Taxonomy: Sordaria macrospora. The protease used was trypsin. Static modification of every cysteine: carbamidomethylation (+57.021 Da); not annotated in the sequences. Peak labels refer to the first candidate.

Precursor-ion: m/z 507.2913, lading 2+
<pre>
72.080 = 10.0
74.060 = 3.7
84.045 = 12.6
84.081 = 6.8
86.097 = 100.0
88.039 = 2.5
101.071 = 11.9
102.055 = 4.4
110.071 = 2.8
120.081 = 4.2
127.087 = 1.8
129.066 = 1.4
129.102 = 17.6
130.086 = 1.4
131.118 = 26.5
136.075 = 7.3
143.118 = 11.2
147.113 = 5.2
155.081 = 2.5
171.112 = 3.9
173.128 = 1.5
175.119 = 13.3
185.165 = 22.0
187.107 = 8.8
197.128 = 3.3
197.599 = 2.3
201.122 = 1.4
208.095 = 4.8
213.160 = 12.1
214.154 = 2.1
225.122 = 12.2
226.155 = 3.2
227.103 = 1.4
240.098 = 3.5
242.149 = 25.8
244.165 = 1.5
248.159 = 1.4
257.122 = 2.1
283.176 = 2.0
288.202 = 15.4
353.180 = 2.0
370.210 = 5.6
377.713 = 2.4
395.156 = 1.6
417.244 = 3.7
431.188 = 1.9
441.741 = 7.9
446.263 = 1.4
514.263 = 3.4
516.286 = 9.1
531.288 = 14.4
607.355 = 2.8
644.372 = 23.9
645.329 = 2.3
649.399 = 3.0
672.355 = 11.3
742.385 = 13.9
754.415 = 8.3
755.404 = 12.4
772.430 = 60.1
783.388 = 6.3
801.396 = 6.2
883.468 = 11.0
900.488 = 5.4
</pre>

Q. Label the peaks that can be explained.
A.
- 175.119: y1
- 288.202: y2
- 417.244: y3
- 531.288: y4
- 644.372: y5
- 772.430: y6
- 900.488: y7
- 242.149: b2
- 370.210: b3
- 514.263: y4-NH3
- 754.415: y6-H2O
- 755.404: y6-NH3
- 377.713: y6-H2O²⁺
- 883.468: y7-NH3
- 441.741: y7-H2O²⁺
- 225.122: b2-NH3
- 353.180: b3-NH3
- 214.154: a2
- 257.122: QQ internal
- 84.045: imm. E-H2O
- 86.097: imm. L/I
- 101.071: imm. Q
- 102.055: imm. E

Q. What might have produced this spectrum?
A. LQQLNELR
Conf.: 0.99

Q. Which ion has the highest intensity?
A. The peak at m/z 86.097 is the ion imm. L/I, which here means the immonium ion of leucine or isoleucine.

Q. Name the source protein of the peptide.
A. Uncharacterized protein (SMACR_08133, A0A8S8ZDZ7), residues 1045 to 1052.